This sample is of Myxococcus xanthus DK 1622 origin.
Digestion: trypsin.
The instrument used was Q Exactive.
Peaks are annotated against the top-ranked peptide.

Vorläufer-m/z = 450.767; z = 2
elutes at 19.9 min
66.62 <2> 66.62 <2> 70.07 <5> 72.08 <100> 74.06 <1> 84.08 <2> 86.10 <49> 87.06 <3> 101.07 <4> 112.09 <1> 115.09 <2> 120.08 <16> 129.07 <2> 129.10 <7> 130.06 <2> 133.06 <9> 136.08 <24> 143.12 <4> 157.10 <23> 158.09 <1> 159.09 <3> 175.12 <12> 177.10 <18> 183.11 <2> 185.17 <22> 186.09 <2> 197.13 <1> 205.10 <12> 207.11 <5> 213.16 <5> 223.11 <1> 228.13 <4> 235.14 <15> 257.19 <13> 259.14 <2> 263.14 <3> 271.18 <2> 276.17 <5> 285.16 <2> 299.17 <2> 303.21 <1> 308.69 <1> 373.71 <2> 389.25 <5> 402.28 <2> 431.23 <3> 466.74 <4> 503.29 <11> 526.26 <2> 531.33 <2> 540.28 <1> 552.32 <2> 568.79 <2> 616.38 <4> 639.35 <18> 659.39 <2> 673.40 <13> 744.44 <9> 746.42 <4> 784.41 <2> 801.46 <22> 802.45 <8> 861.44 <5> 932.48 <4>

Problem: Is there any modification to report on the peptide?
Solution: No modification to report.

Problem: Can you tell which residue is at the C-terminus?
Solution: R = arginine.

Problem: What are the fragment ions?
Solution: y1+ +R (175.12), y2+ +T (276.17), y3+ +I (389.25), y4+ +N (503.29), y5+ +L (616.38), y5++ (308.69), y6+ +G (673.40), y7+ +A (744.44), y8+ +G (801.46), b2+ +VG (157.10), b3+ +A (228.13), b4+ +G (285.16), y1-NH3+ (158.09), y2-NH3+ (259.14), a2+ (129.10), internal GA-CO (101.07), internal GA (129.07), internal GAG (186.09), internal GAGL (299.17), immonium V (72.08), immonium T (74.06), immonium L/I (86.10), immonium N (87.06), immonium R-NH3 (112.09)

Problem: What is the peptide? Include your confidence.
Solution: VGAGLNITR (0.99)
Probably mixed in: LVGFADSQEVKR (3+), giving b2+ (213.16), y2+ (303.21), y3+ (402.28), y4+ (531.33), y5+ (659.39), y6+ (746.42), y7+ (861.44), y8+ (932.48)